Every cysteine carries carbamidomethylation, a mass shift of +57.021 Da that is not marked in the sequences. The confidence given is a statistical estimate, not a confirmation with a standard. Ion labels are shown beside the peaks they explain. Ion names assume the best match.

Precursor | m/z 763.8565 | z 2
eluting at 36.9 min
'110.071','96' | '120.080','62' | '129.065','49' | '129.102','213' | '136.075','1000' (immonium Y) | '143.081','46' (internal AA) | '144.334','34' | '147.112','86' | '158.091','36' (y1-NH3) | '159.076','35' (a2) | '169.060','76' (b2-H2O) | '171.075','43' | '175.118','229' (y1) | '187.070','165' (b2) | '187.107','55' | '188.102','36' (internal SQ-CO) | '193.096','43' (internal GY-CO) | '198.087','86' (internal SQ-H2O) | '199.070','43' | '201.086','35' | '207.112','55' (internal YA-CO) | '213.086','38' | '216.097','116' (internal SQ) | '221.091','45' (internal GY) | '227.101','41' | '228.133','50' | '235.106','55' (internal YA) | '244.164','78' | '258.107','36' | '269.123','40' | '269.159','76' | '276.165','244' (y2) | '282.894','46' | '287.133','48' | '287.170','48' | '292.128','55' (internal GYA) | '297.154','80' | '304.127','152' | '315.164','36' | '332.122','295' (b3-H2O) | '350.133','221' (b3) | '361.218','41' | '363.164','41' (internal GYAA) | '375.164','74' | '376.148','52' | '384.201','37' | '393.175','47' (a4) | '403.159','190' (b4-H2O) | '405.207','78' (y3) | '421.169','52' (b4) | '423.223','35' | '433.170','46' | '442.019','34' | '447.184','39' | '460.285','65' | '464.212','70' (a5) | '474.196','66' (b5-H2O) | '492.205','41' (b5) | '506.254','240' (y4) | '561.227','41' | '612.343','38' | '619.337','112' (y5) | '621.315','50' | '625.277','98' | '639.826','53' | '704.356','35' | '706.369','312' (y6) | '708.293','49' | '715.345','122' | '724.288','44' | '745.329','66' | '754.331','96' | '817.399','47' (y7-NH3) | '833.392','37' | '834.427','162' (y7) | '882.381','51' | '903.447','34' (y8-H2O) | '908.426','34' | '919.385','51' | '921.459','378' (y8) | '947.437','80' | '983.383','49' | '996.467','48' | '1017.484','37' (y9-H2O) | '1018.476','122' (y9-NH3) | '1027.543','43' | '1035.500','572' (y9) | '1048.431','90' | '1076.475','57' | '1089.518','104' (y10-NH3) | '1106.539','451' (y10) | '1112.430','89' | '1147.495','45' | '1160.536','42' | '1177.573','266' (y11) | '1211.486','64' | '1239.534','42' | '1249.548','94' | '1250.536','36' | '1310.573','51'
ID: EGYAANSQSLTETR [0.99]
Modified residues: none
Chemical formula: C62H99N19O26
Calculated monoisotopic mass: 1525.7009 Da
Precursor error: -1.6 ppm
Bonds covered: 12 of 13
Precursor neutral mass: 1525.698 Da
Order taken from the database: E1-G2

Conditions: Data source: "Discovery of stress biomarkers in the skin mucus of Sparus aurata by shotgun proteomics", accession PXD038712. The sample is from Sparus aurata. Cleaved with trypsin. The measurements were made on Q Exactive.